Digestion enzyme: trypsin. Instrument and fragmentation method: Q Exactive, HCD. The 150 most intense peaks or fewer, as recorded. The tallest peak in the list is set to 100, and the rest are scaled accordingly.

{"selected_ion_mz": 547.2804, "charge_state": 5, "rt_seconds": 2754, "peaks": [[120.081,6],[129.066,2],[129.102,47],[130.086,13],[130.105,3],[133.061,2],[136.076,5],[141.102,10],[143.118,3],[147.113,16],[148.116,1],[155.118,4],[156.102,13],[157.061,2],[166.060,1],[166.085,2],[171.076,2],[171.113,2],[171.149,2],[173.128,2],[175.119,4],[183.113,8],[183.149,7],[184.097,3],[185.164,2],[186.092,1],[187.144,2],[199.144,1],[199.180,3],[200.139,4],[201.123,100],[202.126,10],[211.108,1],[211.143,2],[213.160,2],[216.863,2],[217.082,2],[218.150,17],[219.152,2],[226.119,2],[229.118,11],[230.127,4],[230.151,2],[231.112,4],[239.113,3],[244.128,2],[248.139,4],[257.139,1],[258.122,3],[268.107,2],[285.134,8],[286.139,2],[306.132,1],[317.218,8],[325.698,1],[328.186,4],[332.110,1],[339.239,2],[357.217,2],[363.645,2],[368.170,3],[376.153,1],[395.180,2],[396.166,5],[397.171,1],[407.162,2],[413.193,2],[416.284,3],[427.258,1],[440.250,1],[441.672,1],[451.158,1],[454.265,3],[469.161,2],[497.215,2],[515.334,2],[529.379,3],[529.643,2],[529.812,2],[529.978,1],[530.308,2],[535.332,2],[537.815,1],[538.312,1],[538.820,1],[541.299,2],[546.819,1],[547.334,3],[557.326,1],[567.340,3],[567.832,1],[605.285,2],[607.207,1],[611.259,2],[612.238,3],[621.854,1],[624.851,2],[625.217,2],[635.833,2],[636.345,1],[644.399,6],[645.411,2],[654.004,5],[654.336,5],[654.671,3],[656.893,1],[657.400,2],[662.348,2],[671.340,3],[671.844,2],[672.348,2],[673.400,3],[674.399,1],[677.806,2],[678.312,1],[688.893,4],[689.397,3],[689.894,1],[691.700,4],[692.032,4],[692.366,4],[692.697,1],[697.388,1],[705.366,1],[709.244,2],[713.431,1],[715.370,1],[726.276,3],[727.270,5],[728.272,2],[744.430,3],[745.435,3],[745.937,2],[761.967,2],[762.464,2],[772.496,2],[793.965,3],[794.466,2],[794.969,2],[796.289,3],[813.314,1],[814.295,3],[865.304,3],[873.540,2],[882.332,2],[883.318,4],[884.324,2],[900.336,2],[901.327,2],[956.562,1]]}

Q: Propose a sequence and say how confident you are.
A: DIQFHTDDSSPLKDIM[Oxidation]TKDLVVAK
Certainty: 99%
Competing matches: none close

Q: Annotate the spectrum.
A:
mz,ion
147.113,y1 +K
218.150,y2 +A
317.218,y3 +V
416.284,y4 +V
529.379,y5 +L
644.399,y6 +D
772.496,y7 +K
873.540,y8 +T
567.340,y10++ +IM[Oxidation]
624.851,y11++ +D
688.893,y12++ +K
793.965,y14++ +PL
529.643,y14+++
229.118,b2 +DI
129.102,y1-H2O
130.086,y1-NH3
200.139,y2-H2O
535.332,y10-CH4SO++
656.893,y12-CH4SO++
761.967,y14-CH4SO++
211.108,b2-H2O
201.123,a2
143.118,int. VA-CO
171.113,int. VA
171.149,int. VV-CO
183.149,int. PL-CO
185.164,int. LV-CO
199.144,int. VV
211.143,int. PL
213.160,int. LV
217.082,int. TD
230.151,int. TK
239.113,int. HT
244.128,int. KD
257.139,int. FH-CO
285.134,int. FH
328.186,int. DLV
332.110,int. TDD
339.239,int. PLK
376.153,int. DIM[Oxidation]
413.193,int. QFH
427.258,int. DLVV
454.265,int. PLKD
120.081,Imm-F
130.105,y1-H2O isotope
148.116,y1 isotope
202.126,a2 isotope
219.152,y2 isotope
286.139,int. FH isotope
529.978,y14+++ isotope
530.308,y14+++ 2nd isotope
657.400,y12-CH4SO++ isotope
689.397,y12++ isotope
689.894,y12++ 2nd isotope
762.464,y14-CH4SO++ isotope
794.466,y14++ isotope
794.969,y14++ 2nd isotope